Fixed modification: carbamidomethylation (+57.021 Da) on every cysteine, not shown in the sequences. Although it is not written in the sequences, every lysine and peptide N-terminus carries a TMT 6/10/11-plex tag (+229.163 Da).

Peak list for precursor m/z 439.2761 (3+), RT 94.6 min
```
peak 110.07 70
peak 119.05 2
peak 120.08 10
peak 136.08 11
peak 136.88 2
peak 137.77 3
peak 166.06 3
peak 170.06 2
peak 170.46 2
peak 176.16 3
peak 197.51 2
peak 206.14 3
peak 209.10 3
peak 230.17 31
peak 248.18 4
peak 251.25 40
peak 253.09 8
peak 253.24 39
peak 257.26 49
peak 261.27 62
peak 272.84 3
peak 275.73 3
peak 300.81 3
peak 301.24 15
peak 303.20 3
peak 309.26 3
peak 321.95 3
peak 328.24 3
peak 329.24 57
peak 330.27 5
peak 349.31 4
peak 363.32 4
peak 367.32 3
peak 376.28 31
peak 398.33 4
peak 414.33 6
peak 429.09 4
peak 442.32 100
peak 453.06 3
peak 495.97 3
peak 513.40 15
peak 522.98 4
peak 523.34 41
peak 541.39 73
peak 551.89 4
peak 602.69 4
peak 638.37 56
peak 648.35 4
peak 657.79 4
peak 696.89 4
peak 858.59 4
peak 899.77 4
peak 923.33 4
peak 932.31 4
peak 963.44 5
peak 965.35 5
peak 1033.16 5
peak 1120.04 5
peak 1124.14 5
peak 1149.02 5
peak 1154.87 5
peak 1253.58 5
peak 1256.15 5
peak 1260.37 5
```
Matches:
1) VLVHDFK [98%]
Modifications: only the fixed ones | Calculated monoisotopic mass: 1314.8066 Da | Precursor error: -0.1 ppm | Species: Mytilus galloprovincialis | Order not shown by the fragments: none
Peak assignments:
y1: 376.28
y2: 523.34
y3: 638.37
b1: 329.24
b2: 442.32
b3: 541.39
a1: 301.24
a2: 414.33
a3: 513.40
internal HD: 253.09
immonium H: 110.07
immonium F: 120.08
cleaved tag: 230.17

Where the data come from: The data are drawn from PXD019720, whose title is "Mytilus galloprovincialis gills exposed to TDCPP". Species: Mytilus galloprovincialis. Conditions of this sample: run type: fraction series; material: gills; mixed conditions: control, solvent control (acetone) and TDCPP 10 µg/L at 7 and 28 days; extract: high pH reversed-phase peptide fraction; fraction: fraction 6. Proteins were cut into peptides with trypsin. The peptides were measured on LTQ Orbitrap Elite.